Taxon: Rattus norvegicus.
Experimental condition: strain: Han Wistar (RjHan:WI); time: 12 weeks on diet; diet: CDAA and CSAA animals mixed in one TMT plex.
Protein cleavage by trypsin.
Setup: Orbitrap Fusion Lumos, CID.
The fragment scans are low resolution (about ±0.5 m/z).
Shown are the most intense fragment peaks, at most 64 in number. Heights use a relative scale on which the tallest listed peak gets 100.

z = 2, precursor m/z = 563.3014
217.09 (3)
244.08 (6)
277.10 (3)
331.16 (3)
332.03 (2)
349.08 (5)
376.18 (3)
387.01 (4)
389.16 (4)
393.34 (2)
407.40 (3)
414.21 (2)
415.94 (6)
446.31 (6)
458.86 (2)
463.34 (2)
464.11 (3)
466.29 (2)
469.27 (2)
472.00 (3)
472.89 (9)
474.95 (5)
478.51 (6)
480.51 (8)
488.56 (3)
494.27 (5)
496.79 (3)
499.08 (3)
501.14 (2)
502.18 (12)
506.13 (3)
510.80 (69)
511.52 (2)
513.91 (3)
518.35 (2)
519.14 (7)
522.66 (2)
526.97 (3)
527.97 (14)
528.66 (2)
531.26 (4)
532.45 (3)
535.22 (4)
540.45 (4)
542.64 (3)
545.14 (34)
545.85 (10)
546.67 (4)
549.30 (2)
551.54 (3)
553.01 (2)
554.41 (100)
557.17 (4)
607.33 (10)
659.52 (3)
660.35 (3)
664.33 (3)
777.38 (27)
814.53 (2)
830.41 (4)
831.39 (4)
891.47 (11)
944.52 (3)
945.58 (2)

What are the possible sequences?
[+229.1629]-YTIGLNES
Certainty: 99%

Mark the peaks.
- 349.08: y3 +NES
- 519.14: y5 +GL
- 393.34: b1 +[+229.1629]-Y
- 494.27: b2 +T
- 607.33: b3 +I
- 664.33: b4 +G
- 777.38: b5 +L
- 891.47: b6 +N
- 217.09: y2-H2O
- 331.16: y3-H2O
- 501.14: y5-H2O
- 502.18: y5-NH3
- 466.29: a2
- 554.41: p-H2O 2+

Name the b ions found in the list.
b1, b2, b3, b4, b5 and b6.

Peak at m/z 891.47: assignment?
m/z 891.47 is assigned as b6, that is, the first 6 residues (YTIGLN), charge 1+.

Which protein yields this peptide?
Enoyl-CoA delta isomerase 1, mitochondrial (Eci1, P23965), residues 159 to 166 (not unique: other genes encoding it, 1).